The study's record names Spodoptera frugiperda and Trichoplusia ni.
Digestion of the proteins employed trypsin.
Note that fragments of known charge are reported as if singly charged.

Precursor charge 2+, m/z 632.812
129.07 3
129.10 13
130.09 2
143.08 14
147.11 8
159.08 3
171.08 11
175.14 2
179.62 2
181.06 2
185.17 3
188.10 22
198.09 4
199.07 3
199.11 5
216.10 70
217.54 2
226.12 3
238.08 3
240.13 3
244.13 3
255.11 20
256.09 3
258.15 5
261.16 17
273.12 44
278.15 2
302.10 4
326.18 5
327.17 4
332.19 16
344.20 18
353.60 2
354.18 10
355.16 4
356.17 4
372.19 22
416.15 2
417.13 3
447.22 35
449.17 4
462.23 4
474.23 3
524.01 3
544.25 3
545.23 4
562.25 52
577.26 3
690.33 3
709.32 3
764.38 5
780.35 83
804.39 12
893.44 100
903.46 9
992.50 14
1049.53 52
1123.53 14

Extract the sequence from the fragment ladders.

Precursor record: m/z 632.812 | charge 2+ | neutral mass 1263.609 Da.

y ladder, starting at 19.018 for water plus a proton, read from the C-terminus:
y1 147.11: +128.09 = K
y2 261.16: +114.05 = N
y3 332.19: +71.03 = A
y4 447.22: +115.03 = D
y5 562.25: +115.03 = tentatively D
y7 780.35: +218.10 = a mass that would fit A + F
y8 893.44: +113.09 = L/I
y9 992.50: +99.06 = V
y10 1049.53: +57.03 = G
The whole peptide (MH+) lies 215.09 above the last y ion, matching a mass that would fit N + T, or Q + S

b series, read from the N-terminus, starting from a proton (1.007):
b2 216.10: +215.09 = a mass that would fit N + T, or Q + S
b3 273.12: +57.02 = G
b4 372.19: +99.07 = V

Reading, N- to C-terminus: <215.09>GVL<218.10><115.03>DANK (unresolved stretches are given as masses). L stands for leucine or isoleucine, which have the same mass.

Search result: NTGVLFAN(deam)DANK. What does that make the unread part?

215.09 Da is NT, whose residues add up to 215.091.
218.10 Da is FA, whose residues add up to 218.106.
115.03 Da is N(deam), whose residues add up to 115.027.
Calculated mass 1263.610 Da; observed 1263.609 Da.

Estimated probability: 0.98
Identified fragments:
mz,ion
129.10,y1-H2O
130.09,y1-NH3
147.11,y1
159.08,internal-TG
188.10,a2
198.09,b2-H2O
199.07,b2-NH3
216.10,b2
240.13,internal-TGV-H2O
244.13,y2-NH3
255.11,b3-H2O
256.09,b3-NH3
258.15,internal-TGV
261.16,y2
273.12,b3
302.10,internal-AN(deam)D
332.19,y3
354.18,b4-H2O
355.16,b4-NH3
372.19,b4
447.22,y4
449.17,internal-FAN(deam)D
562.25,y5
780.35,y7
893.44,y8
992.50,y9
1049.53,y10